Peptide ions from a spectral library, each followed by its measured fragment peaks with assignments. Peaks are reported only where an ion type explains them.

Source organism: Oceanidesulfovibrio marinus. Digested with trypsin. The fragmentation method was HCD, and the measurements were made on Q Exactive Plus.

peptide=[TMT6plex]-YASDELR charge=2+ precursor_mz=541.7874
102.055	8	immonium E
112.087	14	immonium R-NH3
136.075	40	immonium Y
158.092	29	y1-NH3
175.119	100	y1
230.170	75	intact tag
271.176	19	y2-NH3
288.202	78	y2
365.237	7	a1
393.232	9	b1
417.244	31	y3
464.270	6	b2
666.328	43	b4
690.338	7	y6
767.378	8	a5
795.371	42	b5
Estimated confidence: probable, 95%

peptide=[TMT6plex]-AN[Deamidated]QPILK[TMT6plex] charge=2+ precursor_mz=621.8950
230.170	68	intact tag
273.211	8	a1
301.207	16	b1
376.275	42	y1
416.233	100	b2
489.359	19	y2
516.298	8	a3
544.292	42	b3
602.443	4	y3
612.887	8	precursor-H2O 2+
613.383	12	precursor-NH3 2+
641.345	3	b4
699.496	44	y4
726.434	4	a5
754.429	11	b5
810.528	17	y5-NH3
827.554	24	y5
867.513	8	b6
942.582	10	y6
Estimated confidence: secure, 99%

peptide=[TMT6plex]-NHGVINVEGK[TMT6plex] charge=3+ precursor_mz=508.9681
102.055	30	immonium E
110.071	17	immonium H
230.170	47	intact tag
269.650	19	b3 2+
319.184	12	b4 2+
376.275	64	y1
432.746	10	b6 2+
433.297	100	y2
482.279	5	b7 2+
544.328	5	y3-H2O
562.338	13	y3
637.362	6	b4
661.409	6	y4
Estimated confidence: secure, 99%

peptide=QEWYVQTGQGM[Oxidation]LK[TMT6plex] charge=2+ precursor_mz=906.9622
101.071	14	a1
136.076	72	immonium Y
159.091	75	immonium W
228.135	13	internal-VQ
230.113	28	a2
230.170	42	intact tag
240.098	37	b2-H2O
241.082	13	b2-NH3
258.108	90	b2
316.129	10	internal-EW
322.155	23	internal-WY-CO
350.150	31	internal-WY
376.275	100	y1
391.198	12	internal-YVQ
426.176	25	b3-H2O
427.160	75	b3-NH3
444.187	93	b3
479.193	12	internal-EWY
489.359	37	y2
572.398	12	y3-CH4SO
579.257	11	a4
589.241	21	b4-H2O
590.223	47	b4-NH3
607.249	33	b4
629.417	34	y4-CH4SO
688.312	14	b5-H2O
689.295	10	b5-NH3
693.417	58	y4
706.318	25	b5
757.476	12	y5-CH4SO
814.499	60	y6-CH4SO
821.476	15	y5
878.497	65	y6
897.954	27	precursor-H2O 2+
915.546	54	y7-CH4SO
979.544	79	y7
1043.605	48	y8-CH4SO
1090.576	20	y8-NH3
1107.601	65	y8
1142.671	32	y9-CH4SO
1206.670	43	y9
1305.743	20	y10-CH4SO
1369.736	19	y10
Estimated confidence: secure, 99%